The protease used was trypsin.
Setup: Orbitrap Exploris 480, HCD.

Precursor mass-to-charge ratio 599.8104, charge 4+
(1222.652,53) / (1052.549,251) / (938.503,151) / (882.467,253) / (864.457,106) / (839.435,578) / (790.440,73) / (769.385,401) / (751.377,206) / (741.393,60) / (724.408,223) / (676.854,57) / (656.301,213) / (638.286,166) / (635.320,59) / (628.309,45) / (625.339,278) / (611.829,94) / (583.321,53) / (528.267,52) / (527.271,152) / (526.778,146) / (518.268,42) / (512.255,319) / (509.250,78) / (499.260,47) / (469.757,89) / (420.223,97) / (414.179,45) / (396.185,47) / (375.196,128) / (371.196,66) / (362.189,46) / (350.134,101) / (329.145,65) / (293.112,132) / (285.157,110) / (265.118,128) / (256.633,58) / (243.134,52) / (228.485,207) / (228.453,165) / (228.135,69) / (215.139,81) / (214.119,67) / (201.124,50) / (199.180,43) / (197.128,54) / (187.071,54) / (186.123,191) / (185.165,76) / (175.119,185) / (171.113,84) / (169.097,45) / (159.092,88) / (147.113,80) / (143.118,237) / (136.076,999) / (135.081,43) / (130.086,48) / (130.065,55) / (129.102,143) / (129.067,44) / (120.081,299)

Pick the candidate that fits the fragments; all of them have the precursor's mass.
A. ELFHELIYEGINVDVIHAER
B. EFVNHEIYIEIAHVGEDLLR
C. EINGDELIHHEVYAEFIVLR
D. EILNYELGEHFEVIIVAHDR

A. Ion types: b and y; matched: 19 for A, 3 for B, 2 for C and 3 for D.

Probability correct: 0.99
Matched peaks:
ion	m/z
immonium F	120.081
immonium Y	136.076
int(GI-CO)	143.118
int(GI)	171.113
y1	175.119
int(NV-CO)	186.123
int(EG)	187.071
int(NV)	214.119
a2	215.139
int(IN)	228.135
b2	243.134
y4++	256.633
int(YE-CO)	265.118
int(GIN)	285.157
int(YE)	293.112
int(NVD)	329.145
int(YEG)	350.134
y3	375.196
int(FHE)	414.179
y7++	420.223
y8++	469.757
b4-H2O	509.250
y4	512.255
y9-NH3++	518.268
y9++	526.778
y10++	583.321
y11++	611.829
y5	625.339
a5	628.309
b5-H2O	638.286
b5	656.301
y6	724.408
a6	741.393
b6-H2O	751.377
b6	769.385
y7	839.435
b7-H2O	864.457
b7	882.467
y8	938.503
y9	1052.549
y11	1222.652